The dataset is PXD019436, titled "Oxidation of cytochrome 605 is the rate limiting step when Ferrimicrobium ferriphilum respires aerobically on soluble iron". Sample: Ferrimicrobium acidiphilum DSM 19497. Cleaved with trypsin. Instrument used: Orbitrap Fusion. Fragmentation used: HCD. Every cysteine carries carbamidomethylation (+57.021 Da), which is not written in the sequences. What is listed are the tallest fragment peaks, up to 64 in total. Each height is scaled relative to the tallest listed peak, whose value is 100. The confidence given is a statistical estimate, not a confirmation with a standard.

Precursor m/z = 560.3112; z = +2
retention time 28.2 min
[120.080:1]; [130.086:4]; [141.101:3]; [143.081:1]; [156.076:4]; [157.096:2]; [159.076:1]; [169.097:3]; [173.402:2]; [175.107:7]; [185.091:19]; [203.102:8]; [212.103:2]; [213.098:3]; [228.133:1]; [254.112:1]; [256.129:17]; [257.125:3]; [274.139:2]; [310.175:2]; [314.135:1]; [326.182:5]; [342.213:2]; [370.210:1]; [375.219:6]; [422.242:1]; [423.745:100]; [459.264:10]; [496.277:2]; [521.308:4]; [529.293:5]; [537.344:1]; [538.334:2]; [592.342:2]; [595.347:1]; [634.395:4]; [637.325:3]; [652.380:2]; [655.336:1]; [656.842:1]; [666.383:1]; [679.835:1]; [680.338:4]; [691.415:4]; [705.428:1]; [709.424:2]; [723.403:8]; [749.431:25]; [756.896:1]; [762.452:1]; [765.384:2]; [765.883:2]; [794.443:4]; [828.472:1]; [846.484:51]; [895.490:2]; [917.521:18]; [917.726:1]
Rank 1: TTAPPNLVLGH [firm]
Theoretical neutral mass: 1118.6084 Da
Share of listed intensity explained: 81%
Bond coverage: 8 of 10
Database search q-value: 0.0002
From protein: Glutathione-independent formaldehyde dehydrogenase (fdhA, A0A0D8FW21)
Position in protein: 67-77
Taxon: Ferrimicrobium acidiphilum
Measured neutral mass: 1118.608 Da
Specificity: one end was not made by the enzyme
Residues whose order the peaks leave open: L7-V8
Explained peaks:
y1	156.076
y2	213.098
y3	326.182
y5	538.334
y6	652.380
y7	749.431
y7++	375.219
y8	846.484
y8++	423.745
y9	917.521
y9++	459.264
b2	203.102
b3	274.139
b8	794.443
b2-H2O	185.091
b3-H2O	256.129
a2	175.107
int. AP-CO	141.101
int. AP	169.097
int. PN	212.103
int. NL	228.133
int. PPNL	422.242
int. PPNLV	521.308
int. PPNLVL	634.395